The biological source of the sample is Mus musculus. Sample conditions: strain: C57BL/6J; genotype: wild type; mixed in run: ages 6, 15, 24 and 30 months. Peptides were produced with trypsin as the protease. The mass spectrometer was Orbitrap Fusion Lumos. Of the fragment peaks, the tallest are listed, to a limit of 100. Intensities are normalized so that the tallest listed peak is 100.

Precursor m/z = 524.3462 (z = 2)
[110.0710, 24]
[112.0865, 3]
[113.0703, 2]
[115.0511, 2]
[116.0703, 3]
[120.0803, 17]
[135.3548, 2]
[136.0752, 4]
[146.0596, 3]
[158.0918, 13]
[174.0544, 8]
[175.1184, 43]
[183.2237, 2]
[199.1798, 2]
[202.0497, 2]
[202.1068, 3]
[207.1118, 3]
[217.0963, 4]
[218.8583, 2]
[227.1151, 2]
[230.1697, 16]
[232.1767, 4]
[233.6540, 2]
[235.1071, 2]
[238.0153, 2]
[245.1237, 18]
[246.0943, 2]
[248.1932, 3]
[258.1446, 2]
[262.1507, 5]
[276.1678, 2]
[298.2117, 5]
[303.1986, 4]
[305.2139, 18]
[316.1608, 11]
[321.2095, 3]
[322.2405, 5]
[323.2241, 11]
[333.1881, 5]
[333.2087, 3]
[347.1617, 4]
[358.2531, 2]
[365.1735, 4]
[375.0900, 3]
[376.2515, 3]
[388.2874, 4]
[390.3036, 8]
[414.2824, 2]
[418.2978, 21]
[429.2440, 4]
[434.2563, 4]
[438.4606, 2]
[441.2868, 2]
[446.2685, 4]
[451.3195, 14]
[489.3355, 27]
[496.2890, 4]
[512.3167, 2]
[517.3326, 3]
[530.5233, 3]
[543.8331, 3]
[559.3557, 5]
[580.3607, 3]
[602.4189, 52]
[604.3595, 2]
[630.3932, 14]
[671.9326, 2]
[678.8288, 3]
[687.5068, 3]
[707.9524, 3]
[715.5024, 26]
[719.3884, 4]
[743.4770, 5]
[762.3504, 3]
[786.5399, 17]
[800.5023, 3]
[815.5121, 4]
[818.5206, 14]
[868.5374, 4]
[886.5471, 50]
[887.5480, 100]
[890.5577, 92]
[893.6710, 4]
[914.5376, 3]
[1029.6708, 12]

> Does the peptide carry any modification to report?
Yes, it bears a TMTpro tag on the N-terminus.

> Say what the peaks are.
mz,ion
112.0865,R-NH3 immonium
158.0918,y1-NH3
175.1184,y1
245.1237,y2-NH3
262.1507,y2
298.2117,int(ALL)
305.2139,whole tag
316.1608,y3-NH3
333.1881,y3
390.3036,a1
418.2978,b1
429.2440,y4-NH3
446.2685,y4
489.3355,b2
559.3557,y5
602.4189,b3
630.3932,y6
687.5068,a4
715.5024,b4
786.5399,b5

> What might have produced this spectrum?
(+304.21)-LALLASR
Match probability: 0.99
Alternatives: n/a

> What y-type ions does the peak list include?
y1, y2, y3, y4, y5 and y6.

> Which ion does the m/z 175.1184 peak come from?
At m/z 175.1184: y1, corresponding to the last residue (R), charge 1+.